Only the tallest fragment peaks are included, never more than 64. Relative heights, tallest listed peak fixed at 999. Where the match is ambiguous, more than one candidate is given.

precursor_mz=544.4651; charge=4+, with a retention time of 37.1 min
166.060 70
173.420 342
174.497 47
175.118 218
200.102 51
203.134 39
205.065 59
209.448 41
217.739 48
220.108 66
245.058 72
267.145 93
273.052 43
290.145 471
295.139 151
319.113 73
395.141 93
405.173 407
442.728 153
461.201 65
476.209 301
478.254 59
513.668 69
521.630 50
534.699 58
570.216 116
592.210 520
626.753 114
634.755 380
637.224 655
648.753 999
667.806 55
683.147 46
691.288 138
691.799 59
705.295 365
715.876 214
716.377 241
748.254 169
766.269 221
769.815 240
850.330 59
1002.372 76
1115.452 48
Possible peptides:
  VHK(+58.01)EC(+58.01)C(+58.01)HGDLLEC(+58.01)ADDR (prob. 45%)
  something unlisted (prob. 55%)
Ions assigned:
166.060 70 none
173.420 342 none
174.497 47 none
175.118 218 y1
200.102 51 none
203.134 39 none
205.065 59 none
209.448 41 none
217.739 48 none
220.108 66 none
245.058 72 none
267.145 93 none
273.052 43 none
290.145 471 y2
295.139 151 none
319.113 73 y5²⁺
395.141 93 b9³⁺
405.173 407 y3
442.728 153 none
461.201 65 none
476.209 301 y4
478.254 59 none
513.668 69 none
521.630 50 none
534.699 58 b8²⁺
570.216 116 none
592.210 520 b9²⁺
626.753 114 none
634.755 380 none
637.224 655 y5
648.753 999 b10²⁺
667.806 55 none
683.147 46 none
691.288 138 none
691.799 59 none
705.295 365 b11²⁺
715.876 214 none
716.377 241 none
748.254 169 y6-H2O
766.269 221 y6
769.815 240 b12²⁺
850.330 59 b13²⁺
1002.372 76 none
1115.452 48 none

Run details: The origin of the sample is Homo sapiens. Recorded for this sample: strain: adipose-derived mesenchymal stromal cells; material: conditioned medium; treatment: none (resting); extract: proteins retained on 3 kDa filter. Digestion of the proteins employed trypsin. The peptides were measured on Orbitrap Fusion.